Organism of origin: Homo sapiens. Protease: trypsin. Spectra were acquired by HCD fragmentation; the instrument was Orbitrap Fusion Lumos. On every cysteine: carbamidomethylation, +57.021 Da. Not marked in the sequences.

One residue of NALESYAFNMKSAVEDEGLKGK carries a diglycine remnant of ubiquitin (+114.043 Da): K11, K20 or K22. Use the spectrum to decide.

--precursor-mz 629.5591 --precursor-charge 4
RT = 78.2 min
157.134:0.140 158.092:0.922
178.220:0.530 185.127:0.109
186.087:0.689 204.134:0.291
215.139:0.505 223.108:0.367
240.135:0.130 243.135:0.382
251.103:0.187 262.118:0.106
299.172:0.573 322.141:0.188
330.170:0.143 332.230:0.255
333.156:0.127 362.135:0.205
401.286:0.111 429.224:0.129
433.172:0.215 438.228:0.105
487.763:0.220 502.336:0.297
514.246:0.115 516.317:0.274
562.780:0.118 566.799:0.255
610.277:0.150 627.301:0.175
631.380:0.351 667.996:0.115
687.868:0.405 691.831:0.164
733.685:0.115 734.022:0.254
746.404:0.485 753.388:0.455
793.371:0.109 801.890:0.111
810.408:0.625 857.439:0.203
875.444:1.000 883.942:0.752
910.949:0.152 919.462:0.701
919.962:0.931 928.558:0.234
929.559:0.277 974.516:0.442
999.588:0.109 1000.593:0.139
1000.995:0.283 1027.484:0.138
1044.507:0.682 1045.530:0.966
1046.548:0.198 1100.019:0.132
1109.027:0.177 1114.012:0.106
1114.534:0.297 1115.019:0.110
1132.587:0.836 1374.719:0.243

The answer is K11, corresponding to NALESYAFNMK[GG]SAVEDEGLKGK. y7 at 746.404, y9 at 974.516 and y11 at 1132.587 will fit K11 but will not fit K20. Checked against y7 at 746.404, y9 at 974.516 and y11 at 1132.587: K11 fits, no fit for K22.

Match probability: 0.99
Annotation:
- 204.134: y2
- 332.230: y3
- 502.336: y5
- 631.380: y6
- 746.404: y7
- 875.444: y8
- 438.228: y8++
- 974.516: y9
- 487.763: y9++
- 1132.587: y11
- 566.799: y11++
- 1374.719: y12
- 687.868: y12++
- 753.388: y13++
- 810.408: y14++
- 883.942: y15++
- 919.462: y16++
- 1000.995: y17++
- 1044.507: y18++
- 1109.027: y19++
- 186.087: b2
- 299.172: b3
- 857.439: y8-H2O
- 429.224: y8-H2O++
- 801.890: y14-NH3++
- 910.949: y16-NH3++
- 1100.019: y19-H2O++
- 158.092: a2
- 157.134: int. AL-CO
- 185.127: int. AL
- 215.139: int. LE-CO
- 223.108: int. SY-CO
- 243.135: int. LE
- 251.103: int. SY
- 262.118: int. FN
- 322.141: int. SYA
- 333.156: int. AFN
- 919.962: y16++ isotope